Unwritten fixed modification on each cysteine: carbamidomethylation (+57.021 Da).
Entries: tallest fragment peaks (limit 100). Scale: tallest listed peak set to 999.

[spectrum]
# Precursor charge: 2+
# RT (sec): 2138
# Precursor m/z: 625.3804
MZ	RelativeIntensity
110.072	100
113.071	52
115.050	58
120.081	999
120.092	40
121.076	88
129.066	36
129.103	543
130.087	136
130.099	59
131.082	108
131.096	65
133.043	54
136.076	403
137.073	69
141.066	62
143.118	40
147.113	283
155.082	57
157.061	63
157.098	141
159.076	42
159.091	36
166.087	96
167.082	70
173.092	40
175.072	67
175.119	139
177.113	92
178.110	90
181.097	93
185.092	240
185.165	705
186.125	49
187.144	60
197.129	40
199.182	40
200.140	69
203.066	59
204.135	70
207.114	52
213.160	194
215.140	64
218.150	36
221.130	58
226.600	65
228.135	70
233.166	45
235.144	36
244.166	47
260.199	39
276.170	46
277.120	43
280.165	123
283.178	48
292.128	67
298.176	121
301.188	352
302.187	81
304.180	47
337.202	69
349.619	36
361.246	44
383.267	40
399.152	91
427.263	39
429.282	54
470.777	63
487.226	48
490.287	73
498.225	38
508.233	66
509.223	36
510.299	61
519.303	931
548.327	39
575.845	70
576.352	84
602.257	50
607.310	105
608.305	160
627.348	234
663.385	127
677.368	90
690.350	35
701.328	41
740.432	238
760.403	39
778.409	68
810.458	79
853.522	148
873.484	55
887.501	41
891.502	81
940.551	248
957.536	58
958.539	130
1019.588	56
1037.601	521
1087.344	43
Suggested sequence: VLPSIIHETLK 99%
Mods: none | Explained intensity: 44% | Backbone bonds with an ion: 10 of 10 | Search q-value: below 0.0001
Identified fragments: {"imm H": 110.072, "y1-H2O": 129.103, "y1-NH3": 130.087, "y1": 147.113, "a2": 185.165, "b2": 213.160, "y2": 260.199, "int LPS-H2O": 280.165, "int LPS": 298.176, "y3": 361.246, "y7^2": 427.263, "y8^2": 470.777, "y4": 490.287, "y9-H2O^2": 510.299, "y9^2": 519.303, "y10^2": 575.845, "y10^2 iso1": 576.352, "y5": 627.348, "int PSIIHE": 677.368, "y6": 740.432, "y7": 853.522, "y8": 940.551, "y9-H2O": 1019.588, "y9": 1037.601}

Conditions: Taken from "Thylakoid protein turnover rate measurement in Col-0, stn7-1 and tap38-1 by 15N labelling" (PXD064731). Source species: Arabidopsis thaliana. Sample details: strain: Col-0; genotype: wild type; treatment: 15N metabolic labelling. Digest: trypsin. Instrument used: Orbitrap Exploris 240. Fragmentation used: HCD.